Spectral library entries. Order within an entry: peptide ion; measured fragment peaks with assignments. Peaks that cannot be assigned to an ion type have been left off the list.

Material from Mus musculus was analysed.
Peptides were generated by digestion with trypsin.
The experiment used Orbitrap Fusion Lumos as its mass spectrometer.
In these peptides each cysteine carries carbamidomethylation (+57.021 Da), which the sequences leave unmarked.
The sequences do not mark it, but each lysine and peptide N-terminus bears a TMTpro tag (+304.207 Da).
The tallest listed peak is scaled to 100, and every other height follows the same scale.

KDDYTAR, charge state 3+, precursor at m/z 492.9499
Peak: 112.0873 / 10 [imm R-NH3]
Peak: 136.0761 / 33 [imm Y]
Peak: 158.0935 / 15 [y1-NH3]
Peak: 175.1196 / 65 [y1]
Peak: 484.2914 / 45 [b3++]
Peak: 510.2687 / 100 [y4]
Peak: 565.8242 / 13 [b4++]
Peak: 625.2968 / 55 [y5]
Peak: 740.3266 / 13 [y6]
P(correct): 0.99